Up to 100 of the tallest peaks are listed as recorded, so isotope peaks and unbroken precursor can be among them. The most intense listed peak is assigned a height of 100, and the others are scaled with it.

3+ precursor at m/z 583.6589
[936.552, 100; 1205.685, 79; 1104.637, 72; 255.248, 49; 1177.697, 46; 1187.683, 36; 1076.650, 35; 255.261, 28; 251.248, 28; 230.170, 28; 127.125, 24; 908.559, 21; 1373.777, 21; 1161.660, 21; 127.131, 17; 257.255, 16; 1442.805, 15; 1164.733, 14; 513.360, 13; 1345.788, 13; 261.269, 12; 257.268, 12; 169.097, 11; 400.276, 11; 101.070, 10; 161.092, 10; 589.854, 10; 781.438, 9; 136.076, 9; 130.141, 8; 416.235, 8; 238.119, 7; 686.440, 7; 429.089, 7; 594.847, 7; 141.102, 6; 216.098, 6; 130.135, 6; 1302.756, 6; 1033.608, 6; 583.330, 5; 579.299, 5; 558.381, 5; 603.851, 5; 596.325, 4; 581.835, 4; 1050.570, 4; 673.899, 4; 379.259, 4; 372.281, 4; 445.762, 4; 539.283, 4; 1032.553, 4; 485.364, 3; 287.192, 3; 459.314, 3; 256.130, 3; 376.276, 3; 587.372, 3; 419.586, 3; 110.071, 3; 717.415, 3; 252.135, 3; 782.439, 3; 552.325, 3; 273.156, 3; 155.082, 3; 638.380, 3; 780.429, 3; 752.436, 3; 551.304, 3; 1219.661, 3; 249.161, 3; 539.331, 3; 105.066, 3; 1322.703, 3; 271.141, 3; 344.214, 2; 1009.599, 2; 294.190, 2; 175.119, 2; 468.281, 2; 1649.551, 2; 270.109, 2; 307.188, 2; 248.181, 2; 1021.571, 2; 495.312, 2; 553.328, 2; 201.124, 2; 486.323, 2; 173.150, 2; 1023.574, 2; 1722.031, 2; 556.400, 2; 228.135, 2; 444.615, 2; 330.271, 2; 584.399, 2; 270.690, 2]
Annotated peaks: y2 at 161.092, b1 at 287.192, b2 at 416.235, b3 at 579.299, b4 at 936.552, b5 at 1033.608, b6 at 1104.637, b7 at 1205.685, b8 at 1302.756, b9 at 1373.777, y3-H2O at 271.141, b7-H2O at 1187.683, b10-H2O at 1442.805, a3 at 551.304, a4 at 908.559, a6 at 1076.650, a7 at 1177.697, a9 at 1345.788, int. PAS-H2O at 238.119, int. PAS at 256.130, imm. Q at 101.070, imm. Y at 136.076, tag ion at 230.170, reporter ion at 127.125, reporter ion at 127.131, reporter ion at 130.135, reporter ion at 130.141
Interpretation: (tmt)-GEYK(tmt)PATPASQAA, 0.99
PTMs: a TMT 6/10/11-plex tag on the N-terminus and a TMT 6/10/11-plex tag on K4
Elemental formula: C72[13C]8H127N17[15N]2O24
Share of listed intensity explained: 58%
Backbone bonds with an ion: 10 of 12
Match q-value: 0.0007
Specificity: one end was not made by the enzyme

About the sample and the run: The sample originates from Cyprinodon variegatus. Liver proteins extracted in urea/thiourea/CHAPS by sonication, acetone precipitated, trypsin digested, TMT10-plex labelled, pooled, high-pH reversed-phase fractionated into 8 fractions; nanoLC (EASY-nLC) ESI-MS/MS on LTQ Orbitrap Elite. Recorded for this sample: run type: fraction series; material: liver; sex: male; TMT mix: 5 ethinyl estradiol 100 ng/L pools and 5 solvent control (DMSO) pools; time: 7 days exposure. Enzymatic digestion was performed using trypsin. Acquired on LTQ Orbitrap Elite.